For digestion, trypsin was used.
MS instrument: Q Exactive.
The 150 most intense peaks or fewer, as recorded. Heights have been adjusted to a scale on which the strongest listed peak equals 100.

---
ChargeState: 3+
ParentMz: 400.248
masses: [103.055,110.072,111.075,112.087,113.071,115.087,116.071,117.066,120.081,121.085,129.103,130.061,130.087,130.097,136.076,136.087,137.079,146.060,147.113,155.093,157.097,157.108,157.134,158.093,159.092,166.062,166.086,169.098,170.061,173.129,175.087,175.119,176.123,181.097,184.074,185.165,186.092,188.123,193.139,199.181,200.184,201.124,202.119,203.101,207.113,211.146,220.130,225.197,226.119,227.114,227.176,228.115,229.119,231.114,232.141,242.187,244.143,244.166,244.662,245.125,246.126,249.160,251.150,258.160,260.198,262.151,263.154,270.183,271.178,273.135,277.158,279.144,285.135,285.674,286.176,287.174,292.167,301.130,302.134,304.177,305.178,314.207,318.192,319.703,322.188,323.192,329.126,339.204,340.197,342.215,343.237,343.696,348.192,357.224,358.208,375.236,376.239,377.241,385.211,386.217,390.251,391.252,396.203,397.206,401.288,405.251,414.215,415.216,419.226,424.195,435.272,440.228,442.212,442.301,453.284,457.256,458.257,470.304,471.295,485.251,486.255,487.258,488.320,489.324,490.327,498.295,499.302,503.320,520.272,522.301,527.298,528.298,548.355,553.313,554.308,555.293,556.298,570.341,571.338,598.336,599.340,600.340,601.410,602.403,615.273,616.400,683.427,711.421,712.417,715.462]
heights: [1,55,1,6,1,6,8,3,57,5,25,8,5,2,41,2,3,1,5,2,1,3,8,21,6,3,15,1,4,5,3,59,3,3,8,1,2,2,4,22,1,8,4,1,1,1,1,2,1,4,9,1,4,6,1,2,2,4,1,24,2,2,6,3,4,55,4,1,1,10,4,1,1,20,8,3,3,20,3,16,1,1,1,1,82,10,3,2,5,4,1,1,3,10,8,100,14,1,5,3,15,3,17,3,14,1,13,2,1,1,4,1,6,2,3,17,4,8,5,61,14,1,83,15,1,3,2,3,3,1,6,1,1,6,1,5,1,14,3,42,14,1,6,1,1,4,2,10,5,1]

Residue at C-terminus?
Residue: arginine (R).

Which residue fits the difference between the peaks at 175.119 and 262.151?
gap=87.032; residue=serine (S); residue mass=87.032

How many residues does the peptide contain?
It has 10 residues.

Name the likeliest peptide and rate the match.
AIHYLILLSR (confidence 99%)

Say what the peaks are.
immonium H (110.072); immonium H isotope (111.075); immonium R-NH3 (112.087); immonium Y (136.076); immonium Y isotope (137.079); y1-H2O (157.108); a2 (157.134); y1-NH3 (158.093); internal-LS-CO (173.129); y1 (175.119); y1 isotope (176.123); y3++ (188.123); internal-LI-CO (199.181); internal-LI-CO isotope (200.184); internal-LS (201.124); internal-LI (227.176); y2-H2O (244.143); y4++ (244.662); y2-NH3 (245.125); y2-NH3 isotope (246.126); internal-IH (251.150); y2 (262.151); y2 isotope (263.154); internal-HY-CO (273.135); internal-HY (301.130); internal-HY isotope (302.134); b3-H2O (304.177); b3-H2O isotope (305.178); internal-LLS (314.207); b3 (322.188); b3 isotope (323.192); y3-H2O (357.224); y3-NH3 (358.208); y3 (375.236); y3 isotope (376.239); y3 2nd isotope (377.241); internal-IHY (414.215); internal-IHY isotope (415.216); a4 (457.256); a4 isotope (458.257); y4-NH3 (471.295); b4 (485.251); b4 isotope (486.255); b4 2nd isotope (487.258); y4 (488.320); y4 isotope (489.324); y4 2nd isotope (490.327); internal-YLIL (503.320); internal-IHYL (527.298); internal-IHYL isotope (528.298); a5 (570.341); b5 (598.336); b5 isotope (599.340); b5 2nd isotope (600.340); y5 (601.410); a6 (683.427); b6 (711.421)

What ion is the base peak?
Peak m/z 375.236 -> y3: the last 3 residues (LSR), charge 1+.

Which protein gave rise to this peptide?
AP complex subunit sigma (NCU10618, A7UWQ5), residues 2 to 11.

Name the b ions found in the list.
b3, b4, b5 and b6.